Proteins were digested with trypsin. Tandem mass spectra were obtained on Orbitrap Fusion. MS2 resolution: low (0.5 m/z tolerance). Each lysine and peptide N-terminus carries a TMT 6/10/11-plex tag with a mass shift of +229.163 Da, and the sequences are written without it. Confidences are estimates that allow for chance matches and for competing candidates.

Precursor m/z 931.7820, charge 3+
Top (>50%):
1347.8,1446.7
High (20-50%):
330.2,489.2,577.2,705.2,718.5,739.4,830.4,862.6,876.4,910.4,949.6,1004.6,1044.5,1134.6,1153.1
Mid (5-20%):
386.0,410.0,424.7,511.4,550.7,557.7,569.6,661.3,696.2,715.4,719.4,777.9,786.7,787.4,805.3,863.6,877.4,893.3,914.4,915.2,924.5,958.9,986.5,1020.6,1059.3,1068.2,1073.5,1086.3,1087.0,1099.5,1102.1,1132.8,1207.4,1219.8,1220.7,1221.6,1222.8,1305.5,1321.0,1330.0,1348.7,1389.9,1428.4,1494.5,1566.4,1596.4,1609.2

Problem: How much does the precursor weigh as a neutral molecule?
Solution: 2792.324 Da, i.e. (m/z − 1.00728) × 3.

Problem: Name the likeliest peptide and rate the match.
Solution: SGDSYHQQSQPQSNASGSGGGGGGK
How sure: 0.99

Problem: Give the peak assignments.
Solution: 489.2 [b3+], 661.3 [y6+], 718.5 [y7+], 719.4 [y7+ isotope], 739.4 [b5+], 777.9 [b12-H2O++], 830.4 [b13++], 862.6 [y9+], 863.6 [y9+ isotope], 876.4 [b6+], 877.4 [b6+ isotope], 949.6 [y10+], 1004.6 [b7+], 1020.6 [y11+], 1134.6 [y12+], 1219.8 [b9+], 1220.7 [b9+ isotope], 1221.6 [y13+], 1347.8 [b10+], 1348.7 [b10+ isotope], 1446.7 [y15+]

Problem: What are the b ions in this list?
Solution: b3, b5, b6, b7, b9, b10 and b13.

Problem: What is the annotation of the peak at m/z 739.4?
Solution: m/z 739.4, ion b5+, the first 5 residues (SGDSY), charge 1+.

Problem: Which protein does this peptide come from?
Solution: Signal recognition particle 19 kDa protein (Srp19, P49963), residues 129 to 153.

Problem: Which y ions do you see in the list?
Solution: y6, y7, y9, y10, y11, y12, y13 and y15.